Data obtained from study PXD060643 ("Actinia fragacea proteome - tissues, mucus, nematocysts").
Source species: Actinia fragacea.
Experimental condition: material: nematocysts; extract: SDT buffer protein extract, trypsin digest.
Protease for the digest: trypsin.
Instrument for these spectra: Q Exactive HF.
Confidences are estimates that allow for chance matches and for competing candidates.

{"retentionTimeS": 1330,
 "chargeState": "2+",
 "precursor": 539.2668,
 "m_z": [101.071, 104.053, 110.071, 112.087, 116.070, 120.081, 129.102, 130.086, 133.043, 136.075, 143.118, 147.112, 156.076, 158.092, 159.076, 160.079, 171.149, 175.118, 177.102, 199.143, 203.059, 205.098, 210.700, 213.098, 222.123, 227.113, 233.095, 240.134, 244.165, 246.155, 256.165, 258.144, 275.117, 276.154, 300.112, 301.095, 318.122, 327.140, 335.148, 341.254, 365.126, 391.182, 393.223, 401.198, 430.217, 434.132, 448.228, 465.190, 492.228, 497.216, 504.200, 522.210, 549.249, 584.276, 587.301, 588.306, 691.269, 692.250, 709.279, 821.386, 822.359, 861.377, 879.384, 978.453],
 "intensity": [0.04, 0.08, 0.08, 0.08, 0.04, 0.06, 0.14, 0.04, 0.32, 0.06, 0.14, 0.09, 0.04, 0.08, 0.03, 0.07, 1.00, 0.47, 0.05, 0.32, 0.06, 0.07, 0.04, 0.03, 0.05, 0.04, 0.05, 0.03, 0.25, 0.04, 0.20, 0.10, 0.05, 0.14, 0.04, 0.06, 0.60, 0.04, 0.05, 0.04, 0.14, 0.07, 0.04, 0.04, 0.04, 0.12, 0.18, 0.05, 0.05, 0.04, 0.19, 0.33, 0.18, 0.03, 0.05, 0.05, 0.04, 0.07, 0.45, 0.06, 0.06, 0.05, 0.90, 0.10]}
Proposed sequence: VVGIC[+57.0215]GTDEK (confident)
Mods: carbamidomethylation on C5
Formula: C44H76N12O17S
Theoretical neutral mass: 1076.5172 Da
Precursor mass error: +1.7 ppm
Intensity explained: 52%
Cleavages seen: 9 of 9
Protein match: 15-oxoprostaglandin 13-reductase (LOC116302321, A0A6P8IL17)
Neutral mass: 1076.519 Da
Residues the ladder does not order: none
Peaks accounted for: 129.102 is y(1)-H2O; 130.086 is y(1)-NH3; 133.043 is imm C(cam); 147.112 is y(1); 159.076 is internal GT; 171.149 is a(2); 199.143 is b(2); 256.165 is b(3); 258.144 is y(2)-H2O; 276.154 is y(2); 391.182 is y(3); 434.132 is internal C[+57.0215]GTD; 492.228 is y(4); 549.249 is y(5); 691.269 is y(6)-H2O; 692.250 is y(6)-NH3; 709.279 is y(6); 822.359 is y(7); 861.377 is y(8)-H2O; 879.384 is y(8); 978.453 is y(9)